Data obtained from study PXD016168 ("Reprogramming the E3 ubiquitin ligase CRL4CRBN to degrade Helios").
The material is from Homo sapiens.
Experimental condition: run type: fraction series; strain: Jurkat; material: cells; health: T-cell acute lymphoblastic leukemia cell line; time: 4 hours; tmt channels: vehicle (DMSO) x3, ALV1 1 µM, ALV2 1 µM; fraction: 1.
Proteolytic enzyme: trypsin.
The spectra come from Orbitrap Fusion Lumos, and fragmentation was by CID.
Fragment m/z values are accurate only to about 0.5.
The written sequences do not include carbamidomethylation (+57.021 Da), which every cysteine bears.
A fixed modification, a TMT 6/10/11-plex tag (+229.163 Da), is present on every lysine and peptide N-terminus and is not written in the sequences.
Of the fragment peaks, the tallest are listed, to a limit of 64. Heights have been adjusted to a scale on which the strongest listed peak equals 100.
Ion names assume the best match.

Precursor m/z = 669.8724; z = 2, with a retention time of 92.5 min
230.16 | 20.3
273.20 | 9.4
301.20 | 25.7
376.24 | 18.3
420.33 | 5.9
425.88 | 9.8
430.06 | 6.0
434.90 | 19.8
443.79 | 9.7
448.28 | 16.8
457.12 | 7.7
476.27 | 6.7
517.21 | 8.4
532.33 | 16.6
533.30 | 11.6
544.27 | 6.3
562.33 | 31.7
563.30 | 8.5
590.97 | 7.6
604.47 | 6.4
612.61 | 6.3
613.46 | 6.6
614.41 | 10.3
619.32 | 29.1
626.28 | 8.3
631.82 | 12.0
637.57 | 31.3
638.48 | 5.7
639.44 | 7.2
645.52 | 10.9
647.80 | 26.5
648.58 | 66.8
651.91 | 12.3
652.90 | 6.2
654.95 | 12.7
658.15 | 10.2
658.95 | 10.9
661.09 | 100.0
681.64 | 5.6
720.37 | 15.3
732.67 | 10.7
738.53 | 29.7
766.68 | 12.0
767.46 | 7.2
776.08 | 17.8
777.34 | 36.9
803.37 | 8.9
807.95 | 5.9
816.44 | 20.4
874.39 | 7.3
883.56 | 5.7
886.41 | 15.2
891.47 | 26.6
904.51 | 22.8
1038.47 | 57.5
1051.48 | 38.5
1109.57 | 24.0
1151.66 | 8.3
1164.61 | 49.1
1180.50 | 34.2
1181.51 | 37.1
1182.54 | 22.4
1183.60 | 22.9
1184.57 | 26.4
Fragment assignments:
mz,ion
720.37,y6
777.34,y7
891.47,y8
1038.47,y9
301.20,b1
448.28,b2
562.33,b3
619.32,b4
803.37,b6
904.51,b7
1051.48,b8
1164.61,b9
874.39,y8-NH3
544.27,b3-H2O
886.41,b7-H2O
273.20,a1
420.33,a2
661.09,parent-H2O(2+)
563.30,b3 13C
Best hit: AFNGPSTFIR
Match confidence: 0.99
Calculated mass: 1337.7295 Da
Error: +0.6 ppm
Intensity explained: 43%